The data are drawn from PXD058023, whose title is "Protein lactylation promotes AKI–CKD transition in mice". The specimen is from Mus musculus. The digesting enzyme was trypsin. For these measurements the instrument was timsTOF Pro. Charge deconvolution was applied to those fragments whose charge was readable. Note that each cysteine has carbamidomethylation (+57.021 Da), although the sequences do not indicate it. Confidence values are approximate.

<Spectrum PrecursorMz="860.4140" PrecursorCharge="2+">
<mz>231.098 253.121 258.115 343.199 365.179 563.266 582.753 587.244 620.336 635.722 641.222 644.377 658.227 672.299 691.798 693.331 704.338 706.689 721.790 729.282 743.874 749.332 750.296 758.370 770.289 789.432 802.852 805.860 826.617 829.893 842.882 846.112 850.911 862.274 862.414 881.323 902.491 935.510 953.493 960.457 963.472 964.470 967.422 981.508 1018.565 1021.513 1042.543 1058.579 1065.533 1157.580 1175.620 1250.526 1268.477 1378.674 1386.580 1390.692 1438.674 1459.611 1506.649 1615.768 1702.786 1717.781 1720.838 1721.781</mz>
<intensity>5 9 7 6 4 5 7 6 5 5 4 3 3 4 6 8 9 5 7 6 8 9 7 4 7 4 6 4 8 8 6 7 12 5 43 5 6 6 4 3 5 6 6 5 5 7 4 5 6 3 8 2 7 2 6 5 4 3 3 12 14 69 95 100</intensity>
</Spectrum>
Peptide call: EAESQLVK(+86.04)ADEMQR
Confidence: less likely, 35%
Precursor neutral mass: 1718.813 Da
Fragment assignments: y(4)+ at 563.266 | y(6)+ at 749.332 | y(7)+ at 963.472 | y(7)+ 13C at 964.470 | b(9)+ at 1042.543 | b(10)+ at 1157.580 | y(9)+ at 1175.620